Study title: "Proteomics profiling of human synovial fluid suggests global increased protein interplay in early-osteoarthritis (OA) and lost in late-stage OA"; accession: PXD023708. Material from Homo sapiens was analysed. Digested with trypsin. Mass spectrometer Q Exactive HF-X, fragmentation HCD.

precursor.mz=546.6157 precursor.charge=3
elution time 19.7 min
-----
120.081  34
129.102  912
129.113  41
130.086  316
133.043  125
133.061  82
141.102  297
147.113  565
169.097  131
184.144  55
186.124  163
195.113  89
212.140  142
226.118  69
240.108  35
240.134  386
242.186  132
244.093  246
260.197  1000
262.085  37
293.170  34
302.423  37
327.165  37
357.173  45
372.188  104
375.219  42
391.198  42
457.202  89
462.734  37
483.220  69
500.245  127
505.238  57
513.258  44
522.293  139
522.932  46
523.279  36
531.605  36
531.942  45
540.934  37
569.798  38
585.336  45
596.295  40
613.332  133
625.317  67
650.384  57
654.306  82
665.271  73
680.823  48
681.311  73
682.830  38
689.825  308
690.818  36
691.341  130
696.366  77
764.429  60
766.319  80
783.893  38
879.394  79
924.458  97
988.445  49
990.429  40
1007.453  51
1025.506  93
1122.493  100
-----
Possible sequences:
1) AK[Carbamidomethyl]DQLTC[Carbamidomethyl]NKFDLK: 75%
2) [Carbamidomethyl]-AKDQLTC[Carbamidomethyl]NKFDLK: 15%
Localization is not certain.
Source protein: Complement C3 (C3, P01024)
Measured neutral mass: 1636.825 Da
Identified fragments, assuming the first: b2-H2O++ at 120.081, y1-H2O at 129.102, y1-NH3 at 130.086, immonium C(cam) at 133.043, y1 at 147.113, b2-NH3 at 240.134, y2-H2O at 242.186, int DQ at 244.093, y2 at 260.197, int TC[Carbamidomethyl] at 262.085, b3 at 372.188, y3 at 375.219, int KFD at 391.198, y7++ at 462.734, b4-NH3 at 483.220, b4 at 500.245, int NKFD at 505.238, y8++ at 513.258, y4 at 522.293, y12+++ at 522.932, p-NH3+++ at 540.934, y9++ at 569.798, a5 at 585.336, b5-NH3 at 596.295, b5 at 613.332, y10-NH3++ at 625.317, y5 at 650.384, b11-H2O++ at 680.823, b11-NH3++ at 681.311, y11-NH3++ at 682.830, b11++ at 689.825, y11++ at 691.341, b6-H2O at 696.366, y6 at 764.429, y12++ at 783.893, y7 at 924.458, b8 at 988.445, y8 at 1025.506